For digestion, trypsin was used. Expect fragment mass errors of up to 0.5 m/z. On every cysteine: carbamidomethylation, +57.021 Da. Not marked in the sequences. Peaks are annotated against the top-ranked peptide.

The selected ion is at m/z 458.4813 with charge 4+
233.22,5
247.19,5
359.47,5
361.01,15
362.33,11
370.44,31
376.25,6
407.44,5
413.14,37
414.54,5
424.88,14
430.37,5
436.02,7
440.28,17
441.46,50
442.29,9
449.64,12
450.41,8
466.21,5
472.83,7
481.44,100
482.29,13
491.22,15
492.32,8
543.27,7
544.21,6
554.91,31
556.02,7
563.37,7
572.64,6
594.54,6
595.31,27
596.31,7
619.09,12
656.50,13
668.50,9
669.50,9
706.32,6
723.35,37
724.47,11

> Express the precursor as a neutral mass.
Taking the proton mass 1.00728 off the m/z and then multiplying by 4 gives 1829.896 Da.

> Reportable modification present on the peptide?
No reportable modification.

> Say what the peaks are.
{"y4": 466.21, "y5 +E": 595.31, "y6 +Q": 723.35, "y6(2+)": 362.33, "b6(2+)": 361.01, "b7(2+) +Q": 424.88, "b8(2+) +L": 481.44, "b9(2+) +F": 554.91, "b9(3+)": 370.44, "b10(2+) +Q": 619.09, "b10(3+)": 413.14, "y6-NH3": 706.32, "y11-H2O(2+)": 668.50, "y5+i": 596.31, "y6+i": 724.47}

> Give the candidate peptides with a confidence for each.
KPHDIEQLFQEDFGK (confidence 99%)

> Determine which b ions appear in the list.
b6, b7, b8, b9 and b10.

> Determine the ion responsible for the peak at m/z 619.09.
That's b10(2+) at m/z 619.09, in other words the first 10 residues (KPHDIEQLFQ), charge 2+.

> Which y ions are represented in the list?
y4, y5 and y6.